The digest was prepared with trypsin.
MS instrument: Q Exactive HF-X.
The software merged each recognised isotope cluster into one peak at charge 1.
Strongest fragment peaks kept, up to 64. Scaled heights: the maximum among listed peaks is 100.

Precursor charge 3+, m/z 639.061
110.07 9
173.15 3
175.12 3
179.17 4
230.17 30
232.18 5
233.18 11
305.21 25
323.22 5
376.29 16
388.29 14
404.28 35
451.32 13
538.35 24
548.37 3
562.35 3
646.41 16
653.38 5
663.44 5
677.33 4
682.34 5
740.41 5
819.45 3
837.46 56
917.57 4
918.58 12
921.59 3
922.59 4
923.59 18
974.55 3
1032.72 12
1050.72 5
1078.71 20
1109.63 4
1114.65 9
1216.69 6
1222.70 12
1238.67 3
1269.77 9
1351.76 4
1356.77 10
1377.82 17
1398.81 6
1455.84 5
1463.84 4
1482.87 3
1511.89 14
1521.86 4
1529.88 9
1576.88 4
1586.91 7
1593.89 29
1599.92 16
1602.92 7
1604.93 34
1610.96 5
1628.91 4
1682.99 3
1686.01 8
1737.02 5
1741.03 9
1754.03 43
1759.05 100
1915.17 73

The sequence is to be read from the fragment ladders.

From precursor m/z 639.061 and charge 3+, the neutral mass comes to 1914.161 Da.

The y series is read from the C-terminus and starts from water plus a proton (19.018):
y1 451.32: +432.30 = K(+304.21)
y2 538.35: +87.03 = S
y3 653.38: +115.03 = D
y4 740.41: +87.03 = S
y5 837.46: +97.05 = P
y6 1269.77: +432.31 = K(+304.21)
y7 1398.81: +129.04 = E
y8 1511.89: +113.08 = L/I
Subtracting the last y ion from MH+: 403.28 = V with the terminal +304.21

b ions: N-terminus first, starting mass one proton (1.007):
b1 404.28: +403.27 = V with the terminal +304.21
b3 646.41: +242.13 = tentatively E + L/I, order unknown
b4 1078.71: +432.30 = K(+304.21)
b 1377.82: +299.11 = a stretch that the mass alone does not identify
The gap from the last b ion to the whole peptide (MH+, less water) is 519.34, which corresponds to tentatively K(+304.21) + S, order unknown

The peptide comes out as [TMTpro]-VIEK[TMTpro]PSDSK[TMTpro], calculated mass 1914.161 Da. Caveat: nothing in these steps tells L from I.

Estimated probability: 99%
Ion assignments:
mz,ion
451.32,y1
538.35,y2
653.38,y3
740.41,y4
837.46,y5
1269.77,y6
1398.81,y7
1511.89,y8
404.28,b1
646.41,b3
1078.71,b4
1377.82,b7
819.45,y5-18
376.29,a1
1050.72,a4
1915.17,p
305.21,cleaved tag